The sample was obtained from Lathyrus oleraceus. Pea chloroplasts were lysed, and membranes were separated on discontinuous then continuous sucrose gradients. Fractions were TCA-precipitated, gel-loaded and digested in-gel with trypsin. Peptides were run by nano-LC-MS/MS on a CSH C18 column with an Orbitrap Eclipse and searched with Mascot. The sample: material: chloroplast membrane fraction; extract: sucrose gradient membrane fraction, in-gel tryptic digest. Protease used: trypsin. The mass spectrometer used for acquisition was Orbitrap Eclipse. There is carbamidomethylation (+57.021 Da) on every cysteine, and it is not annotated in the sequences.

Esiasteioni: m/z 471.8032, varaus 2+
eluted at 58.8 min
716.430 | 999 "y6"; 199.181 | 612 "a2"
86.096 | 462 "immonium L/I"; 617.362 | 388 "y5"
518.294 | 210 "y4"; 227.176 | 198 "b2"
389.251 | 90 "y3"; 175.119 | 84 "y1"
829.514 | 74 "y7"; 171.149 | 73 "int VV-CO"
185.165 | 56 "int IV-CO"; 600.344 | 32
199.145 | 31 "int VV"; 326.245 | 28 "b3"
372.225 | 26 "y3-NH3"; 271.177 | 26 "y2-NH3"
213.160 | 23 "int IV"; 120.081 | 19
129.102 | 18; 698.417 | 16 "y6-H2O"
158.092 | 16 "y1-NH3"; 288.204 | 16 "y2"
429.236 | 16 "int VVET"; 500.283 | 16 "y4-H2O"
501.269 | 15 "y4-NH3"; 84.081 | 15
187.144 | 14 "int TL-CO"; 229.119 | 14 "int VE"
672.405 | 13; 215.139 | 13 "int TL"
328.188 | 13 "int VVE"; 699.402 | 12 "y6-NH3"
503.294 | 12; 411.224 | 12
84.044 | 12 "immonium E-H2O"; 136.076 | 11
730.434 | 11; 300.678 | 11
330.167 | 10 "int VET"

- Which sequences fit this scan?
  LIVVETLR [0.99]

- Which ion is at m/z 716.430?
  m/z 716.430 represents y6, namely the last 6 residues (VVETLR), charge 1+.

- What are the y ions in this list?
  y1, y2, y3, y4, y5, y6 and y7.

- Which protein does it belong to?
  Cytochrome P450 97B1, chloroplastic (CYP97B1, Q43078, Pisum sativum), residues 414 to 421 (shared; other genes: 1).

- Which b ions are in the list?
  b2 and b3.